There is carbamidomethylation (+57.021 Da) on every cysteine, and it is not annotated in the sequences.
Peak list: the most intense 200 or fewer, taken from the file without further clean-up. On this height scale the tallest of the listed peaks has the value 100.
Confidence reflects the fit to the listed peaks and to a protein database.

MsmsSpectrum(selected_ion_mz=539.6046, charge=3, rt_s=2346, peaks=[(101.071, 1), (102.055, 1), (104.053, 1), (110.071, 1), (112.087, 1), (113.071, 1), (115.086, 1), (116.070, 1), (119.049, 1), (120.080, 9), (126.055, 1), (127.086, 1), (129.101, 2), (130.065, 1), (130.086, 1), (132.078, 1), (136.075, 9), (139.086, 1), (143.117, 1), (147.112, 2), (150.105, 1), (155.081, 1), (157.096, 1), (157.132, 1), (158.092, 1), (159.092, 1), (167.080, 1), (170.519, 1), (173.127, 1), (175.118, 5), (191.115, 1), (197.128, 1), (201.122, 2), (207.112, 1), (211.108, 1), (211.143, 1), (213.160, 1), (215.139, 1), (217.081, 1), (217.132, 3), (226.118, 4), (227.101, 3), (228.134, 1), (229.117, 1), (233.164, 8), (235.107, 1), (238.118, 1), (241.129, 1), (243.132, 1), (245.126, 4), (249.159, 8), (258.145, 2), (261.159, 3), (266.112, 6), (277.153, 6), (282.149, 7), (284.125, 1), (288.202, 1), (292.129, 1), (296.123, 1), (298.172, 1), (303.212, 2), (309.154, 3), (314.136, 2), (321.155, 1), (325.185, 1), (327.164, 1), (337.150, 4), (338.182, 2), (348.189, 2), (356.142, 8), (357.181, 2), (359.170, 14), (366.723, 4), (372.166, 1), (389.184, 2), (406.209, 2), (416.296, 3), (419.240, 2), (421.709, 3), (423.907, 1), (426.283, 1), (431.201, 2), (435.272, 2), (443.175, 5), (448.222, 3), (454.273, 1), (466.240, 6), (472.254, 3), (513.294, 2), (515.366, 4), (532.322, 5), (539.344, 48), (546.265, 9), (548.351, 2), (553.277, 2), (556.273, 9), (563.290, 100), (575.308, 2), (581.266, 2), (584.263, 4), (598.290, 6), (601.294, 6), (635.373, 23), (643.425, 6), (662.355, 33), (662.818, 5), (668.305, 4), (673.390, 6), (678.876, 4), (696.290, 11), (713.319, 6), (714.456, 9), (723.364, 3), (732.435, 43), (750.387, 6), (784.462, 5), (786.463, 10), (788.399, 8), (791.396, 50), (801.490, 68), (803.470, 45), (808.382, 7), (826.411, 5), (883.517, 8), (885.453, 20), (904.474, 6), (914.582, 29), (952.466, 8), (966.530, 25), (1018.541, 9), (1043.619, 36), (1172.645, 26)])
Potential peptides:
  EGPAPFNLEVPQYR 99%
Modifications: none
Molecular formula: C74H109N19O22
Monoisotopic mass: 1615.7995 Da
Mass error: -4.6 ppm
Bonds covered: 9 of 13
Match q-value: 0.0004
Source protein: Cytochrome b-c1 complex subunit Rieske, mitochondrial (PPAR00522_LOCUS325, A0A7S0UN45)
Protein positions: 230-243
Residues whose order the peaks leave open: E1-P3, A4-F6
Fragment matches: 101.071 imm Q | 102.055 a(1) | 112.087 imm R-NH3 | 120.080 imm F | 136.075 imm Y | 158.092 y(1)-NH3 | 175.118 y(1) | 226.118 int. GPA | 266.112 b(3)-H2O | 282.149 y(4) 2+ | 284.125 b(3) | 321.155 y(2)-NH3 | 325.185 int. VPQ | 337.150 b(4)-H2O | 338.182 y(2) | 359.170 int. PFN | 466.240 y(3) | 472.254 int. PFNL | 546.265 y(4)-NH3 | 563.290 y(4) | 581.266 b(6)-H2O | 601.294 int. PFNLE | 662.355 y(5) | 696.290 b(7)-NH3 | 713.319 b(7) | 791.396 y(6) | 808.382 b(8)-H2O | 826.411 b(8) | 904.474 y(7) | 1018.541 y(8)

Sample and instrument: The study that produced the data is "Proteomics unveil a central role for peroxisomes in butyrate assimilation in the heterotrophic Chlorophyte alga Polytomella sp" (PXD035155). The sample was prepared from Polytomella sp. SAG 198.80. Sample details: strain: SAG 198.80; material: cells; medium: HAP medium with acetate (1 gC/L); time: exponential growth phase. Enzyme: trypsin. Acquisition instrument: Q Exactive HF.